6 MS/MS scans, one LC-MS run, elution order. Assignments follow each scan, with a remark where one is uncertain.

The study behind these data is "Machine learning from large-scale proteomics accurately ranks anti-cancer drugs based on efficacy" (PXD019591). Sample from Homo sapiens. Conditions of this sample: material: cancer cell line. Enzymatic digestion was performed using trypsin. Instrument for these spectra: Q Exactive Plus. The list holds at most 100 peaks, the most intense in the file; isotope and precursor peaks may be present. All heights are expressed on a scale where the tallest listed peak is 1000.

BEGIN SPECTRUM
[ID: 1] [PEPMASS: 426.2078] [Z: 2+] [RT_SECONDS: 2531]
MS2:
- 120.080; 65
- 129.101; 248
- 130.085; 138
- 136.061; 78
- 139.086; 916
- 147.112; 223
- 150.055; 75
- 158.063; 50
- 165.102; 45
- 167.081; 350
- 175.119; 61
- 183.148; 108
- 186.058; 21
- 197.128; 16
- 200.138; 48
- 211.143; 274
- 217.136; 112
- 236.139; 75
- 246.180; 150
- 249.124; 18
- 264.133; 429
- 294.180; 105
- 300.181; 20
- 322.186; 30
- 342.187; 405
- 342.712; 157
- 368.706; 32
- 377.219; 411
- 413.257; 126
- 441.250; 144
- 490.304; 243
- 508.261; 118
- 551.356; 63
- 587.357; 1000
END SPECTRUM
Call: S[Phospho]PPLMVK, 0.98
Mass error: -1.6 ppm
From protein: Rho GTPase-activating protein 24 (ARHGAP24, Q8N264)
Taxon: Homo sapiens
Order not fixed by the main ion series: none
Fragment assignments: y1 = 147.11; y2 = 246.18; y3 = 377.22; y4 = 490.30; y5 = 587.36; y5++ = 294.18; y6++ = 342.71; y1-H2O = 129.10; y1-NH3 = 130.09; b2-H3PO4 = 167.08; b3-H3PO4 = 264.13; b5-H3PO4 = 508.26; internal PL-CO = 183.15; internal PL = 211.14; internal PLMV = 441.25

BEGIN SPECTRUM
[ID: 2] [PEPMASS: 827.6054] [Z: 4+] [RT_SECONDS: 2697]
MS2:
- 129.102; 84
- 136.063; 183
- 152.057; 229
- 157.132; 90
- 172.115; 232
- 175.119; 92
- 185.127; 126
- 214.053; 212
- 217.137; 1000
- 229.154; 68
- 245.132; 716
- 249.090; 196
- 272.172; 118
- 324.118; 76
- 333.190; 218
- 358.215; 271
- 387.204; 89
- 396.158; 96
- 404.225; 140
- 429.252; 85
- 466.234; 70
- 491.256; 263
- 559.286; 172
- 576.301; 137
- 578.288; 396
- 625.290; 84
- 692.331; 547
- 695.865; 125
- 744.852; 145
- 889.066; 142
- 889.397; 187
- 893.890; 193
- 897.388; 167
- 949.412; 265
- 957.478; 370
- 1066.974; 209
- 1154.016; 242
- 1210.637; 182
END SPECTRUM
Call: MLLAAGSAASGNNHRDDDTAS[Phospho]VTS[Phospho]LNSSATGR, 0.20; alternatively MLLAAGSAASGNNHRDDDTAS[Phospho]VT[Phospho]SLNSSATGR, 0.15; alternatively MLLAAGSAASGNNHRDDDTASVT[Phospho]S[Phospho]LNSSATGR, 0.15; alternatively MLLAAGS[Phospho]AASGNNHRDDDTASVT[Phospho]SLNSSATGR, 0.05
These differ only in where the modification sits.
Fragment assignments for the leading candidate: y1 = 175.12; y3 = 333.19; y4 = 404.23; y5 = 491.26; y6 = 578.29; y7 = 692.33; b2 = 245.13; b3 = 358.22; b4 = 429.25; a2 = 217.14; internal LA-CO = 157.13; internal LA = 185.13

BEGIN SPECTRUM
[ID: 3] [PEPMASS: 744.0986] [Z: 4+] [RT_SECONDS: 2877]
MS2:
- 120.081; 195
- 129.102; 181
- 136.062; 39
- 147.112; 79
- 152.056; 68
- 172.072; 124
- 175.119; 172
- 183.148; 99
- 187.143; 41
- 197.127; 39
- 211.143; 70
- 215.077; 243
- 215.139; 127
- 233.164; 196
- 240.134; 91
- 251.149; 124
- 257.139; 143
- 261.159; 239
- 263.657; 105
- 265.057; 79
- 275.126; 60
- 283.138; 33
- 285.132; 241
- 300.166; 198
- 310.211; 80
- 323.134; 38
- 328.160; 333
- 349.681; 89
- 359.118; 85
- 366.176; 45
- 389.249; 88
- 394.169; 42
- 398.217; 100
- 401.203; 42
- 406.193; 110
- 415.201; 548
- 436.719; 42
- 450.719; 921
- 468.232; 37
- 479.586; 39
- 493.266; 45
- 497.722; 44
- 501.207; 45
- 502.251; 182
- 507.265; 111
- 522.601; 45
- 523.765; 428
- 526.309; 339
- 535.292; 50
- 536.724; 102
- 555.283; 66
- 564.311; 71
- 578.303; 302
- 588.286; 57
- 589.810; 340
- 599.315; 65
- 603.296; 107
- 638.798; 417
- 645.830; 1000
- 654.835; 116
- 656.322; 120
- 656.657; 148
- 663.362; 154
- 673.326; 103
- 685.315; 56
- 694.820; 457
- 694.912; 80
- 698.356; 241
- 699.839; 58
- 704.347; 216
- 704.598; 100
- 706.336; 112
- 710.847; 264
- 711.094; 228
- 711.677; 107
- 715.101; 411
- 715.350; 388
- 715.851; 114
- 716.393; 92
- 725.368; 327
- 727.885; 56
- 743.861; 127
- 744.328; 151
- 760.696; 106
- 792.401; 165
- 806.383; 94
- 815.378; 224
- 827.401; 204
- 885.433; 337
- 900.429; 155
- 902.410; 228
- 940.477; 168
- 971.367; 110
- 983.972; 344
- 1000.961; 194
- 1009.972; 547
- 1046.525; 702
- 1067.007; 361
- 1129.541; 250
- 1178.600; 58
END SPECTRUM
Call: unassigned

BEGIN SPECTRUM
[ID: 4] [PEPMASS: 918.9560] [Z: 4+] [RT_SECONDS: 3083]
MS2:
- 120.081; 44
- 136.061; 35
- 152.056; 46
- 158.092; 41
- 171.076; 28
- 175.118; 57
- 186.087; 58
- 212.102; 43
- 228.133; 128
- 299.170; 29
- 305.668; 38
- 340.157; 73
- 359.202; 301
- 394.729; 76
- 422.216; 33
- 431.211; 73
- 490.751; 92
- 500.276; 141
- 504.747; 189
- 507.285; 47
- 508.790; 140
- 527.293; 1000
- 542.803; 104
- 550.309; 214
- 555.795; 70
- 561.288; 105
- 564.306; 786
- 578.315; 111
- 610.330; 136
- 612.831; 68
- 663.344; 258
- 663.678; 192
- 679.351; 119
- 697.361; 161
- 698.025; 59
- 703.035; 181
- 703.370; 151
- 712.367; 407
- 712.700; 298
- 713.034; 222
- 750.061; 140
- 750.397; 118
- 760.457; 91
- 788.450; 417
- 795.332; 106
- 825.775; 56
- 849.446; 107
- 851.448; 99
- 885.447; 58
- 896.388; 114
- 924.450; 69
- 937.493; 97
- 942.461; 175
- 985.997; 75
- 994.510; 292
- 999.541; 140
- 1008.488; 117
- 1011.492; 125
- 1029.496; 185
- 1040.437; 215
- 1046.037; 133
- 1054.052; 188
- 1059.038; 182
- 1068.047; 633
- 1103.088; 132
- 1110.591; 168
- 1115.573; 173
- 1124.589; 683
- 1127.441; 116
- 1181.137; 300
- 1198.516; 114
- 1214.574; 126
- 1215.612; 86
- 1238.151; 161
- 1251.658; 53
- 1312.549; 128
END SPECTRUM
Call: unknown

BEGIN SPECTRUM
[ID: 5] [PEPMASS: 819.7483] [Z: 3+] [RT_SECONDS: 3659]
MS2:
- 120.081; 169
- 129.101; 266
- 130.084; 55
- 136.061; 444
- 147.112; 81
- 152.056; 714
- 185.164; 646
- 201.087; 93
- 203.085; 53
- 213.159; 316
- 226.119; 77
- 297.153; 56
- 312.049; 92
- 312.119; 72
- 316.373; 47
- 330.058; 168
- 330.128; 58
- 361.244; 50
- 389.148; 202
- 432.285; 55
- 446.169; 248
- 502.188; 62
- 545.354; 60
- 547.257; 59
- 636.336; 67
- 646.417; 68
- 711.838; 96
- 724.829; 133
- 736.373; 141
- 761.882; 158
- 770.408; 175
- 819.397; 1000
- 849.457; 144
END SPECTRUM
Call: no peptide assigned

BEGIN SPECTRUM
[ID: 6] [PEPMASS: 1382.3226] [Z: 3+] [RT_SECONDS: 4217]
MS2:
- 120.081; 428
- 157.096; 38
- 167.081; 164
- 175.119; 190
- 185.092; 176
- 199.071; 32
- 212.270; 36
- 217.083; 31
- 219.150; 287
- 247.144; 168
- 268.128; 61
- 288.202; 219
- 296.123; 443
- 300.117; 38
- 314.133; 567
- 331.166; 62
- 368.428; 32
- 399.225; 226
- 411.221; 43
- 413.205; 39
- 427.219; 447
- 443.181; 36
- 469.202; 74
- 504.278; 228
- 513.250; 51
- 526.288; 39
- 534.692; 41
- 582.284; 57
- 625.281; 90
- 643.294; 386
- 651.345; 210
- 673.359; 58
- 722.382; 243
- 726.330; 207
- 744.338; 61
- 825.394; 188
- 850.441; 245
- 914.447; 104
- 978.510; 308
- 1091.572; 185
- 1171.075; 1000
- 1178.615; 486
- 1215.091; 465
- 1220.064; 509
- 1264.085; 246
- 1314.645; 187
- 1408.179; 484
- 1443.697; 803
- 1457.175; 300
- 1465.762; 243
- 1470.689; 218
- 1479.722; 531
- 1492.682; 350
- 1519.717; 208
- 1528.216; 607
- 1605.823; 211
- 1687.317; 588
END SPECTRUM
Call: VFPSEITDTVAASTAQSPGMNLSHS[Phospho]ASSLSLQQAFSELR, 0.60; alternatively VFPSEITDTVAASTAQS[Phospho]PGMNLSHSASSLSLQQAFSELR, 0.10; alternatively VFPSEITDTVAASTAQSPGMNLSHSAS[Phospho]SLSLQQAFSELR, 0.10; alternatively VFPSEITDTVAASTAQSPGMNLS[Phospho]HSASSLSLQQAFSELR, 0.05
These differ only in where the modification sits.
From protein: Serine/threonine-protein kinase WNK1 (WNK1, Q9H4A3)
Taxon: Homo sapiens
Fragment assignments for the leading candidate: y1 = 175.12; y2 = 288.20; y4 = 504.28; y5 = 651.35; y6 = 722.38; y7 = 850.44; y10 = 1178.62; y13 = 1465.76; y23++ = 1264.09; b2 = 247.14; b6 = 673.36; y15-H3PO4 = 1605.82; y23-H3PO4++ = 1215.09; y25-H3PO4++ = 1314.65; y29-H3PO4++ = 1479.72; a2 = 219.15; internal PSE-H2O = 296.12; internal PSE = 314.13; internal PSEI = 427.22; internal PGMNL = 513.25; internal PSEITD = 643.29; F immonium = 120.08